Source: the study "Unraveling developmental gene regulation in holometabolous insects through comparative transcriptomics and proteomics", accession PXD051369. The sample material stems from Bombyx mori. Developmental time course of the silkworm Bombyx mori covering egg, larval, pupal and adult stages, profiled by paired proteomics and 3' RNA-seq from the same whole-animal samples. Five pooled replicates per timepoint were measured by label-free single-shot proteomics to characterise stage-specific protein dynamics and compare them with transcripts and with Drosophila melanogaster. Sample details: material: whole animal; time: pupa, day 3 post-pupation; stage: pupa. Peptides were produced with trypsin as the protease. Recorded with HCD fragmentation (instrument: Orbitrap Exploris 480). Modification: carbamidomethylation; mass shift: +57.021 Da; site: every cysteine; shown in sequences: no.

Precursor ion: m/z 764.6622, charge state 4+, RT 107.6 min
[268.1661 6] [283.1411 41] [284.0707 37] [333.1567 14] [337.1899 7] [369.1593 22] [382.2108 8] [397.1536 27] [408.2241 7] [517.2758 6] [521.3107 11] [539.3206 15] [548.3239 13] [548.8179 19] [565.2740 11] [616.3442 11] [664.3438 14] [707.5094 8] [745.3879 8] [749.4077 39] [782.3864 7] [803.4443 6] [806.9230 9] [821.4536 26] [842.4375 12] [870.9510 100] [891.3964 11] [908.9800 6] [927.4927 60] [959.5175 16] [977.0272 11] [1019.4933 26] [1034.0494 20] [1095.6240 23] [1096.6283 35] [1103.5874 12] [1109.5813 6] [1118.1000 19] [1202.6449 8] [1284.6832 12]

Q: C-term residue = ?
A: That is arginine (R).

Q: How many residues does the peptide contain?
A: Residues: 30.

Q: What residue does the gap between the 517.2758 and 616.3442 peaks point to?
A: Difference 99.0684, in line with valine (V) (residue mass 99.0684).

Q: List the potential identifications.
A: GPLSLAPGQPANVLGADGRPLDTLEVNLDR
Assignment confidence: 99%
Could also be: none in contention

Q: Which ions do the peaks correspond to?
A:
268.1661  b3
283.1411  internal PGQ
337.1899  b4-H2O
382.2108  internal PANV
517.2758  y4
521.3107  b6-H2O
539.3206  b6
565.2740  internal PGQPAN
616.3442  y5
745.3879  y6
749.4077  y13++
803.4443  b9-H2O
806.9230  y14++
821.4536  b9
842.4375  y15++
870.9510  y16++
927.4927  y17++
959.5175  y8
977.0272  y18++
1034.0494  y19++
1103.5874  b12
1109.5813  y21-NH3++
1118.1000  y21++
1284.6832  y11

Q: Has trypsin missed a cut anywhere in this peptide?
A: No missed cleavages.

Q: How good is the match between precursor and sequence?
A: Compared with the calculated m/z (764.6597), the error amounts to +3.2 ppm.

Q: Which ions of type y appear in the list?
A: y4, y5, y6, y8, y11, y13, y14, y15, y16, y17, y18, y19 and y21.